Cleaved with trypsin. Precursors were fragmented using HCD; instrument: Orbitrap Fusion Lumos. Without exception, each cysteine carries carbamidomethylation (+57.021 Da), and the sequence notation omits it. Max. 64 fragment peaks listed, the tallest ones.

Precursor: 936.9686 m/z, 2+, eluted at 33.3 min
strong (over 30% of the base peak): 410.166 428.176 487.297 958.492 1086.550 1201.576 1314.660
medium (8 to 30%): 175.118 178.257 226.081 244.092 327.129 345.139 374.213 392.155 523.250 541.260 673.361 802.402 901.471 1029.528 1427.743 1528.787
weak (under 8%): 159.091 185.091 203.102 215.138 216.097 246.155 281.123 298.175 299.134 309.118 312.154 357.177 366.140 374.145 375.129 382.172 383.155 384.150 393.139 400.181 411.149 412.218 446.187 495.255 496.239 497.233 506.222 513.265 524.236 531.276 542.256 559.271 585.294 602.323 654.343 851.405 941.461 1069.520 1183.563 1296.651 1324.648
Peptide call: ENTTIIDGAGVEADIQAR
Chance of being right: 0.99
Alternatives: -
PTMs: none | Monoisotopic mass: 1871.9225 Da | Error: +0.1 ppm | Share of listed intensity explained: 75% | Bonds covered: 16 of 17 | Neutral mass: 1871.923 Da | Order taken from the database: E1-N2
What each peak is: y1 175.118, TT-H2O internal 185.091, TT internal 203.102, TI internal 215.138, a2 216.097, b2-H2O 226.081, b2 244.092, y2 246.155, b3-H2O 327.129, b3 345.139, DIQ internal 357.177, y3 374.213, b4-H2O 428.176, b4 446.187, y4 487.297, a5 531.276, b5-H2O 541.260, b5 559.271, y5-NH3 585.294, y5 602.323, b6-H2O 654.343, y6 673.361, y7 802.402, y8 901.471, y9-NH3 941.461, y9 958.492, y10 1029.528, y11-NH3 1069.520, y11 1086.550, y12 1201.576, y13-H2O 1296.651, y13 1314.660, y14 1427.743, y15 1528.787